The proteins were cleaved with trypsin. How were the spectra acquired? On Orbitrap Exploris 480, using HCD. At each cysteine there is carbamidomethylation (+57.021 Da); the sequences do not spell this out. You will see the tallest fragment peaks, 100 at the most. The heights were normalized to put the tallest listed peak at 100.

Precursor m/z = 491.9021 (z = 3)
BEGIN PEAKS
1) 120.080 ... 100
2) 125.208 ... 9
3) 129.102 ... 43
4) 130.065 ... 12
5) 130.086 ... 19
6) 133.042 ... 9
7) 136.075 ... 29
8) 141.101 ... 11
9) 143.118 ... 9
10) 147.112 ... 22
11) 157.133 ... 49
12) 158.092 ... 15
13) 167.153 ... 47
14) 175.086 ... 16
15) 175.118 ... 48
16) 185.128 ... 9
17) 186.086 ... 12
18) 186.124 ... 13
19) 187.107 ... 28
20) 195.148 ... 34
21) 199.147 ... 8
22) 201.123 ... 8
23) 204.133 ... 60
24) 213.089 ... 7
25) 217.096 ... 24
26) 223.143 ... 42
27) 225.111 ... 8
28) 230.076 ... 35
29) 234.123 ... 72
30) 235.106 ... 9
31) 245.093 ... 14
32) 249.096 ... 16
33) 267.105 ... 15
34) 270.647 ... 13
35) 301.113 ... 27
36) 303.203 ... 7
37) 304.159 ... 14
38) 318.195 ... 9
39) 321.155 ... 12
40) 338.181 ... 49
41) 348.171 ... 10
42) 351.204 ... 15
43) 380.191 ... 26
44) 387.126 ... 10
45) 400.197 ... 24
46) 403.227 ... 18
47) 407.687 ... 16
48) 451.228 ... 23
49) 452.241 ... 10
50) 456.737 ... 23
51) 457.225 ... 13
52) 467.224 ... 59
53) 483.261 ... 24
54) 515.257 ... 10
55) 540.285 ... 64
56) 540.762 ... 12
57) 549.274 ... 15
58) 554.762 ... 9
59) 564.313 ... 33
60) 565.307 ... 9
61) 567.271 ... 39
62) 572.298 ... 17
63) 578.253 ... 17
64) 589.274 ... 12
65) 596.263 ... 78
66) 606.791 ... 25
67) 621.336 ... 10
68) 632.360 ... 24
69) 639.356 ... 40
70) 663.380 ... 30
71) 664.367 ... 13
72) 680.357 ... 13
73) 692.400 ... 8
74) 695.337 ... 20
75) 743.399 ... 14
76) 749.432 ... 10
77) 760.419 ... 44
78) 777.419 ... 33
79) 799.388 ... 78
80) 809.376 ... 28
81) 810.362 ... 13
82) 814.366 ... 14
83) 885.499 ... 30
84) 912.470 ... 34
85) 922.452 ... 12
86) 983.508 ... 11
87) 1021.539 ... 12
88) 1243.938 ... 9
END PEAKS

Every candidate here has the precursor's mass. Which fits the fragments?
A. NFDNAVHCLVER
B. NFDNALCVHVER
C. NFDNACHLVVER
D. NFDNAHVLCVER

Candidate B, NFDNALCVHVER. b and y ions matched to peaks: 8 for A, 13 for B, 8 for C and 8 for D.

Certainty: firm
Marked peaks: 175.118 (y1) | 304.159 (y2) | 403.227 (y3) | 540.285 (y4) | 270.647 (y4++) | 639.356 (y5) | 799.388 (y6) | 400.197 (y6++) | 912.470 (y7) | 456.737 (y7++) | 983.508 (y8) | 549.274 (y9++) | 606.791 (y10++) | 158.092 (y1-NH3) | 621.336 (y5-H2O) | 540.762 (y9-NH3++) | 245.093 (b2-NH3) | 234.123 (a2) | 301.113 (int DNA) | 120.080 (Imm-F) | 133.042 (Imm-C(cam))